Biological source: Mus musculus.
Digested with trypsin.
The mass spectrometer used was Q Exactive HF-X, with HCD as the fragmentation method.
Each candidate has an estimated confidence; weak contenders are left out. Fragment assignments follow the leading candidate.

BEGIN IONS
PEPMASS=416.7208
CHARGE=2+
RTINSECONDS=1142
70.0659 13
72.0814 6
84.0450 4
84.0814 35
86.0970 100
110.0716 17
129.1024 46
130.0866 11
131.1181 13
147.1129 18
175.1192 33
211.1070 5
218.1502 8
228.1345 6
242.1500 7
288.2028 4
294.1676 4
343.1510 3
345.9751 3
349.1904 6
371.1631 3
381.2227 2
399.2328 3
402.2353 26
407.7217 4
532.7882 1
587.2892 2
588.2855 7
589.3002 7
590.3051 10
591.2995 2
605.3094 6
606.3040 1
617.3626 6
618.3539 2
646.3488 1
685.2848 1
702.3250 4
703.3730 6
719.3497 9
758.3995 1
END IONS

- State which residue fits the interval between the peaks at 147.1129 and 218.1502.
  Difference 71.0373, in line with alanine (A) (residue mass 71.0371).

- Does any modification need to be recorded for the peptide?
  The answer is no.

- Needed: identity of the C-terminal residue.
  Lysine, K.

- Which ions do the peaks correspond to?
  y1 +K 147.11, y2 +A 218.15, y3 +M 349.19, y5 +QQ 605.31, y6 +N 719.35, b2 +LN 228.13, y1-H2O 129.10, y1-NH3 130.09, y5-NH3 588.29, y6-NH3 702.33, b2-NH3 211.11, immonium Q-NH3 84.05, immonium K-NH3 84.08, immonium L/I 86.10

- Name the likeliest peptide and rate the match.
  LNQQMAK
Estimated probability: 99%

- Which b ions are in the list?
  b2.